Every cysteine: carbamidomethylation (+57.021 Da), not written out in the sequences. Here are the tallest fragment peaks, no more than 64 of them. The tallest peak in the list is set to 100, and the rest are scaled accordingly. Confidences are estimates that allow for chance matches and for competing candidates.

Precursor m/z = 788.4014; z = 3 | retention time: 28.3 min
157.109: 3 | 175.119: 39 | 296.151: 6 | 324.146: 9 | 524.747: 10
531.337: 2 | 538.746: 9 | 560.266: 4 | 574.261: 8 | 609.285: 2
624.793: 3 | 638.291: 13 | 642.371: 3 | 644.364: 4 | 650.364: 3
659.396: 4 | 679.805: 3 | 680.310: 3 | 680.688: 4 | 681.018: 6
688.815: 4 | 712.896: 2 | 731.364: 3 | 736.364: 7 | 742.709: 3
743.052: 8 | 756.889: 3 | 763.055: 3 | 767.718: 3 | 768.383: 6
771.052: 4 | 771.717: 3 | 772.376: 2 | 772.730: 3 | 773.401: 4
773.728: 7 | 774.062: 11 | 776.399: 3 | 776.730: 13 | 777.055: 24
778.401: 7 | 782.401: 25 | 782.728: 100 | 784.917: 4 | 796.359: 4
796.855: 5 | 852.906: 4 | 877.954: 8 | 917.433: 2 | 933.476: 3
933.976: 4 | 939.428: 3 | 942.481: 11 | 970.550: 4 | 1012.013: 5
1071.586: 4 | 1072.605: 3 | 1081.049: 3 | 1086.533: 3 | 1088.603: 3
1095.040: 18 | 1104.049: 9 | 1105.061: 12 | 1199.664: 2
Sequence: HWREWGSHAQTSQIQSIRR, 99%
Formula: C102H155N37O29 | Calculated monoisotopic mass: 2362.1791 Da | Error: +1.4 ppm | Intensity explained: 71% | Bond coverage: 14 of 18 | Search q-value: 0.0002 | From protein: Beta-crystallin A3 (CRYBA1, P11843) | Protein positions: 194-212 | Observed mass: 2362.182 Da
Peak assignments: 157.109 -> y1-18, 175.119 -> y1, 296.151 -> a2, 324.146 -> b2, 531.337 -> y4, 538.746 -> b8(2+), 574.261 -> b9(2+), 609.285 -> b4, 638.291 -> b10(2+), 642.371 -> y5-17, 644.364 -> y11(2+), 659.396 -> y5, 679.805 -> b11-18(2+), 680.310 -> b11-17(2+), 680.688 -> y17(3+), 681.018 -> y17(3+) 13C, 688.815 -> b11(2+), 712.896 -> y12(2+), 742.709 -> y18(3+), 776.399 -> y14-17(2+), 782.401 -> parent-18(3+), 782.728 -> parent-17(3+), 784.917 -> y14(2+), 796.359 -> b13(2+), 796.855 -> b13(2+) 13C, 852.906 -> b14(2+), 877.954 -> y15(2+), 933.476 -> y16-18(2+), 933.976 -> y16-17(2+), 939.428 -> b7, 942.481 -> y16(2+), 970.550 -> y8-17, 1012.013 -> y17-17(2+), 1071.586 -> y9-17, 1086.533 -> b18-17(2+), 1088.603 -> y9, 1095.040 -> b18(2+), 1105.061 -> y18-17(2+), 1199.664 -> y10-17

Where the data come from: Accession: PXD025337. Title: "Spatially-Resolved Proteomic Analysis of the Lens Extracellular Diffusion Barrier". Derived from Bos taurus. Laser capture microdissection of three cortical regions; soluble and insoluble fractions prepared; reduction, alkylation, Lys-C/trypsin digestion; LC-MS/MS on Q Exactive Plus. Sample details: material: lens cortex (laser capture microdissected). The peptides result from digestion with trypsin. Tandem mass spectra were obtained on Q Exactive Plus by means of HCD fragmentation.